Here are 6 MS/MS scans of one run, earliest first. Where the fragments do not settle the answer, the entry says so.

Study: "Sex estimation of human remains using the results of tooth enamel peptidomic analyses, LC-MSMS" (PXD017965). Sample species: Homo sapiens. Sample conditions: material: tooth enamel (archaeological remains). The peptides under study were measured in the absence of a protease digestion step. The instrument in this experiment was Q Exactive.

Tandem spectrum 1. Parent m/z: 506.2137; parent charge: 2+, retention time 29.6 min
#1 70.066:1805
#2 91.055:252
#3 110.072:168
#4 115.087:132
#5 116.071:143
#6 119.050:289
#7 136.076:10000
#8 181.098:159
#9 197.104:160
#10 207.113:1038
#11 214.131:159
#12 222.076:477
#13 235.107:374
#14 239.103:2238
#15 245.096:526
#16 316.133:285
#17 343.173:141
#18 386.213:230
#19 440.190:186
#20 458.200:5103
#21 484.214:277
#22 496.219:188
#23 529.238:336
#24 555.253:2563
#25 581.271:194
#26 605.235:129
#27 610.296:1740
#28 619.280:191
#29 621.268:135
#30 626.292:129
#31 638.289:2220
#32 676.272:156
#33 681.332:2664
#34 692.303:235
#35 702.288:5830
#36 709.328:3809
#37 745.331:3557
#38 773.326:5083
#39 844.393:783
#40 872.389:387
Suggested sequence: GREDPM[Oxidation]AYG
Probability correct: 99%
Chemical formula: C41H62N12O16S
Neutral mass: 1010.413 Da
Stretches of unproven order: G1-R2, Y8-G9
Peak identities: 70.066 -> imm. P, 136.076 -> imm. Y, 197.104 -> b2-NH3, 207.113 -> int AY-CO, 214.131 -> b2, 235.107 -> int AY, 239.103 -> y2, 245.096 -> int PM[Oxidation], 316.133 -> int PM[Oxidation]A, 343.173 -> b3, 440.190 -> b4-H2O, 458.200 -> b4, 555.253 -> b5, 638.289 -> b6-CH4SO, 702.288 -> b6, 709.328 -> b7-CH4SO, 745.331 -> a7, 773.326 -> b7, 872.389 -> b8-CH4SO

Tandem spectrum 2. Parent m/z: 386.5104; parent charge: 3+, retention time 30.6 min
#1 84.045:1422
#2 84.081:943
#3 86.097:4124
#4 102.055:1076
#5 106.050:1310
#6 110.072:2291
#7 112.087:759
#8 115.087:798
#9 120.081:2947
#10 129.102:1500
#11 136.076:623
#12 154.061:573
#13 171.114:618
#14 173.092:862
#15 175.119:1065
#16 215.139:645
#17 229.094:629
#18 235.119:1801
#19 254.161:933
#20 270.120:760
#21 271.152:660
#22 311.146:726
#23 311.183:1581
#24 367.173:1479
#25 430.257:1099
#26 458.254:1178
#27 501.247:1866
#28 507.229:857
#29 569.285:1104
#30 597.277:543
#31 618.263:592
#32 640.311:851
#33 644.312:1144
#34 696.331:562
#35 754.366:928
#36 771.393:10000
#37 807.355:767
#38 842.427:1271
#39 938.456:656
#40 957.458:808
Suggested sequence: RPGFEGM[Oxidation]PHN
Probability correct: 95%
Chemical formula: C49H72N16O15S
Neutral mass: 1156.509 Da
Stretches of unproven order: R1-P2, E5-G6, H9-N10
Peak identities: 84.045 -> imm. E-H2O, 102.055 -> imm. E, 110.072 -> imm. H, 112.087 -> imm. R-NH3, 120.081 -> imm. F, 254.161 -> b2, 270.120 -> y2, 311.183 -> b3, 367.173 -> y3, 430.257 -> a4, 458.254 -> b4, 507.229 -> y5-CH4SO, 569.285 -> b5-H2O, 644.312 -> b6

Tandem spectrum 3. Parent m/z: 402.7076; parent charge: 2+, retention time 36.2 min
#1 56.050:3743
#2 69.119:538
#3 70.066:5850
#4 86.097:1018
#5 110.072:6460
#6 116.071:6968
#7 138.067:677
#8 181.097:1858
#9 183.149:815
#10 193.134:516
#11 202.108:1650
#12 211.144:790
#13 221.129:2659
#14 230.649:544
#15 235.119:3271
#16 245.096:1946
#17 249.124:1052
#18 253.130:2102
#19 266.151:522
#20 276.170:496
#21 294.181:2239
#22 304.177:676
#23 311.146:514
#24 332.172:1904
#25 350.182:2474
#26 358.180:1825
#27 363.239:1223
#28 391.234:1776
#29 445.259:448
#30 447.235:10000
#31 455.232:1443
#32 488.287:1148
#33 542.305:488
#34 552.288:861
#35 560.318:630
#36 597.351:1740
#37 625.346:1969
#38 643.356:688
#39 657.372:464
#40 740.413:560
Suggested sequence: none found
Neutral mass: 803.401 Da

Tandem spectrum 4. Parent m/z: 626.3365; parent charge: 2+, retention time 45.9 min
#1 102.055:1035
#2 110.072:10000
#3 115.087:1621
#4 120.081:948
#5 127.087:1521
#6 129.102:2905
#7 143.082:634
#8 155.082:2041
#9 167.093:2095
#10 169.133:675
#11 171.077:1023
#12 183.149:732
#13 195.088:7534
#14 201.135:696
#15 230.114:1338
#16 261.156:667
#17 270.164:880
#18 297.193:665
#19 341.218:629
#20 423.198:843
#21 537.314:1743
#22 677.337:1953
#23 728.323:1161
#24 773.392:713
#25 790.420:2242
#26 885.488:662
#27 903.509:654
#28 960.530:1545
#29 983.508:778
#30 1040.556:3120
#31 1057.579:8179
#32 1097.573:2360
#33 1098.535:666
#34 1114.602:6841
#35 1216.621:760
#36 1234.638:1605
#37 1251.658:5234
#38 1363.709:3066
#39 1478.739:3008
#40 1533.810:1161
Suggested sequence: HGPGLIYRQPN
Probability correct: 99%
Chemical formula: C56H86N18O15
Neutral mass: 1250.658 Da
Stretches of unproven order: Y7-Q9, P10-N11
Peak identities: 110.072 -> imm. H, 127.087 -> int GP-CO, 155.082 -> int GP, 167.093 -> a2, 195.088 -> b2, 230.114 -> y2, 677.337 -> y5, 773.392 -> y6-NH3, 790.420 -> y6, 903.509 -> y7, 960.530 -> y8, 1040.556 -> y9-NH3, 1057.579 -> y9, 1097.573 -> y10-NH3, 1114.602 -> y10, 1251.658 -> prec

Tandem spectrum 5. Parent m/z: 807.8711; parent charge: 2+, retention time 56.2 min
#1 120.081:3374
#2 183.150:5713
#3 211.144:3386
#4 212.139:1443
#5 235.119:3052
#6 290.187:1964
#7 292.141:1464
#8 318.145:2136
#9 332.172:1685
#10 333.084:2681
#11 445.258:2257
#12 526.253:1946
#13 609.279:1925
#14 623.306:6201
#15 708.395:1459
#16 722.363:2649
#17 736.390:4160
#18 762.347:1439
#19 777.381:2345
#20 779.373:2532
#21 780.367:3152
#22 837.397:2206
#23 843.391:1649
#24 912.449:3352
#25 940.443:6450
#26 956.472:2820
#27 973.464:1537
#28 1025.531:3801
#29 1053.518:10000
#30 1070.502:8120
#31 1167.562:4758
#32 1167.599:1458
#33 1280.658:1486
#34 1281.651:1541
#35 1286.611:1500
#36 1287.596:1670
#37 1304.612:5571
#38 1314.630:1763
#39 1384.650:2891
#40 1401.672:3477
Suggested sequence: PHPGHPGYINFSYE
Probability correct: 95%
Chemical formula: C76H99N19O21
Neutral mass: 1613.728 Da
Stretches of unproven order: P1-H2, G4-H5, G7-Y8, N10-S12, Y13-E14
Peak identities: 120.081 -> imm. F, 235.119 -> b2, 292.141 -> int HPG, 318.145 -> int PGY, 332.172 -> b3, 526.253 -> b5, 609.279 -> int PGHPGY, 623.306 -> b6, 843.391 -> b8, 956.472 -> b9, 1286.611 -> b12-H2O, 1287.596 -> b12-NH3, 1304.612 -> b12

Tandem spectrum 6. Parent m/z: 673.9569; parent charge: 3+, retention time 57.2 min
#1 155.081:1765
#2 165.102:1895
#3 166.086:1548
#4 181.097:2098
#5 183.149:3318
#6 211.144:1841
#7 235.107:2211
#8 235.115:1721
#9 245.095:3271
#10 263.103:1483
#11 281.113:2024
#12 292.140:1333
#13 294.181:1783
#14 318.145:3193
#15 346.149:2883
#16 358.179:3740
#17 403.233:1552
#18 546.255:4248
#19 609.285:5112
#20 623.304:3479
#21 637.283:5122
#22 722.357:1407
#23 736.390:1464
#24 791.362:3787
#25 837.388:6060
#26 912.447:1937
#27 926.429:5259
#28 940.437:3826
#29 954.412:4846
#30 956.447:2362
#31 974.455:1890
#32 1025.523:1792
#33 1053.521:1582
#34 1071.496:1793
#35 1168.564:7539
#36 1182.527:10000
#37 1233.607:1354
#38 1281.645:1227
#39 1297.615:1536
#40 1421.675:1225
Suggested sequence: unassigned
Neutral mass: 2018.849 Da